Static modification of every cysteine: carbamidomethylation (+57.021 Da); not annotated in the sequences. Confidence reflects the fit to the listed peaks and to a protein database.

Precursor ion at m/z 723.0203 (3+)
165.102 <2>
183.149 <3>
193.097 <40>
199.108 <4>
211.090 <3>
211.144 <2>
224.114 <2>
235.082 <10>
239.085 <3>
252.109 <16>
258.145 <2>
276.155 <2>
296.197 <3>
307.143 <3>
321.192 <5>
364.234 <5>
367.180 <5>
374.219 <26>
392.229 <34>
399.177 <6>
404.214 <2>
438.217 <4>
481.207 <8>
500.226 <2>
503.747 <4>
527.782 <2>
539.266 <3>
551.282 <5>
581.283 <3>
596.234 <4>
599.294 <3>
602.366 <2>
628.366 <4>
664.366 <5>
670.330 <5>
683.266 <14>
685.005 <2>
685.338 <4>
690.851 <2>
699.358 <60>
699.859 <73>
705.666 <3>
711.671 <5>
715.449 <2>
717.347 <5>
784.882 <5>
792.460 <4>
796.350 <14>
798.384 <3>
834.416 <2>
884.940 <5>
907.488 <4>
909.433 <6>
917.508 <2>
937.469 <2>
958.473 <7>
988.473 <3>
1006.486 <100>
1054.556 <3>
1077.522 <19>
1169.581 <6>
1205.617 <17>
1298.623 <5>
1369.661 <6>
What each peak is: 252.109 -> b2; 235.082 -> b2-17; 958.473 -> y16^2; 1169.581 -> y9; 1369.661 -> y11; 399.177 -> b3; 1298.623 -> y10; 551.282 -> y4; 670.330 -> b6; 784.882 -> y13^2; 664.366 -> y5; 717.347 -> prec-17^3; 884.940 -> y15^2; 685.338 -> y11^2; 907.488 -> y7; 792.460 -> y6; 798.384 -> b7; 1054.556 -> y8; 581.283 -> b5-18; 599.294 -> b5; 834.416 -> y14^2; 258.145 -> y2-18; 500.226 -> b4; 527.782 -> y8^2; 685.005 -> y17^3; 276.155 -> y2; 224.114 -> a2; 404.214 -> y3
Likeliest peptide: NHFTVAQAEDFDKLFQEK
Est. probability: 99%
Modifications: none | Intensity explained: 21% | Protein: Sulfotransferase 2A1 (SULT2A1, Q06520) | Location: 256-273 | Taxon: Homo sapiens | Measured neutral mass: 2166.039 Da | Residues whose order the peaks leave open: E17-K18

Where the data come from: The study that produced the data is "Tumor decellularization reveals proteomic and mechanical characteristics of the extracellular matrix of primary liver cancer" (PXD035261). Biological source: Homo sapiens. Digested with trypsin. Note that the data were acquired on Orbitrap Fusion Lumos with HCD fragmentation.